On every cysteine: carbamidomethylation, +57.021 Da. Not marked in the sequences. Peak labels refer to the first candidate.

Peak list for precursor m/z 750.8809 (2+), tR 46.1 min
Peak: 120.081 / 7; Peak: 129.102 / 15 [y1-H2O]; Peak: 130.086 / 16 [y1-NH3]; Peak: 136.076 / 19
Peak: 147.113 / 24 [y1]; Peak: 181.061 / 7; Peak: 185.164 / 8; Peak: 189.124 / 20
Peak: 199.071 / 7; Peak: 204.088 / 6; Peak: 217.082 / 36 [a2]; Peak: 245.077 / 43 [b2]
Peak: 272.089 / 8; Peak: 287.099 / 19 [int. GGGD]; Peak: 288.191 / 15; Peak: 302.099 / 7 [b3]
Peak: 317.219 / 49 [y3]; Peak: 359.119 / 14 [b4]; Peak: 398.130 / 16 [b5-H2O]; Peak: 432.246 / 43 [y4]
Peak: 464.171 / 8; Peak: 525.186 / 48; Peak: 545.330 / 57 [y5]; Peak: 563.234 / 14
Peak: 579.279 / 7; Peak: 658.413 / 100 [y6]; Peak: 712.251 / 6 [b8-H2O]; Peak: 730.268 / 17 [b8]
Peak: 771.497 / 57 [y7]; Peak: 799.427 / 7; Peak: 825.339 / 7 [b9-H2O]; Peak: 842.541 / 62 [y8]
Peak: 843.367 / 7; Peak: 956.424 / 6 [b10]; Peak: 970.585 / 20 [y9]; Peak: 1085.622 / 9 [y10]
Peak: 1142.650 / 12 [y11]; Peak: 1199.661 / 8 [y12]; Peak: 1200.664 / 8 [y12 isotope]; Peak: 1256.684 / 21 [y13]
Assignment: DEGGGDQAIILDGIK (prob. 0.99)
Modified residues: none
Intensity explained: 78%
Bonds covered: 12 of 14
Protein match: Exosome complex component RRP45 (EXOSC9, Q06265)
Species: Homo sapiens
Measured neutral mass: 1499.747 Da

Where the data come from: Species: Homo sapiens. Spectra were acquired by HCD fragmentation.